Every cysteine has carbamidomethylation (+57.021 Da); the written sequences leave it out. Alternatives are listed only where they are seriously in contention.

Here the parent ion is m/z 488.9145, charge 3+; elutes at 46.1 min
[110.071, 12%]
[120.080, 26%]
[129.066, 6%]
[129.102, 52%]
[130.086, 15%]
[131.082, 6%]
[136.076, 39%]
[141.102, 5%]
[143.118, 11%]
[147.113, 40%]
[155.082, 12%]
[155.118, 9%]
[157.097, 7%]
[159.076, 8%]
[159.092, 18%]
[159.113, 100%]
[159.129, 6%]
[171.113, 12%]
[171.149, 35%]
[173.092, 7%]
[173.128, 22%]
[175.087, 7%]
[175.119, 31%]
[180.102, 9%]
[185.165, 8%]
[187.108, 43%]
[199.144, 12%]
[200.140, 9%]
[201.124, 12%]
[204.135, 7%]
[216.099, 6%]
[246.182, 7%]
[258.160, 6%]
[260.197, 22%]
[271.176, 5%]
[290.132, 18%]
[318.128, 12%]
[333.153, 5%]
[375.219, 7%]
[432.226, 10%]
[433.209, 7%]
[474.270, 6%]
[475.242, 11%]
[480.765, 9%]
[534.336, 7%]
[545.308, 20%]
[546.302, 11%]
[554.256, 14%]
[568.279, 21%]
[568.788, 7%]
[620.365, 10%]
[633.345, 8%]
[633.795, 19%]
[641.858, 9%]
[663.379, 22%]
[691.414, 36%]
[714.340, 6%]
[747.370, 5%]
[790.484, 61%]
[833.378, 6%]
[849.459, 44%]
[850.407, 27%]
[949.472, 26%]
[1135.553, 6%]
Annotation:
129.10 y1-H2O+
130.09 y1-NH3+
147.11 y1+
159.09 imm W
171.15 a2+
199.14 b2+
475.24 y7++
568.28 y8++
633.80 y9++
833.38 y6-NH3+
850.41 y6+
949.47 y7+
1135.55 y8+
First choice: VVMWVCNLCRK (confidence 99%)
Formula: C63H105N19O15S3
Bond coverage: 5 of 10
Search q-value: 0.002
Order taken from the database: C6-R10

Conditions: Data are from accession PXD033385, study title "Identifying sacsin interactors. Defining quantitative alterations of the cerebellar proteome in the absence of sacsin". The study covers Homo sapiens and Mus musculus. Sample details: strain: C57BL/6; material: cerebellum; genotype: wild type; extract: whole tissue lysate (8 M urea); method: Orbitrap Exploris 480. Peptides were generated by digestion with trypsin. Which fragmentation method? HCD.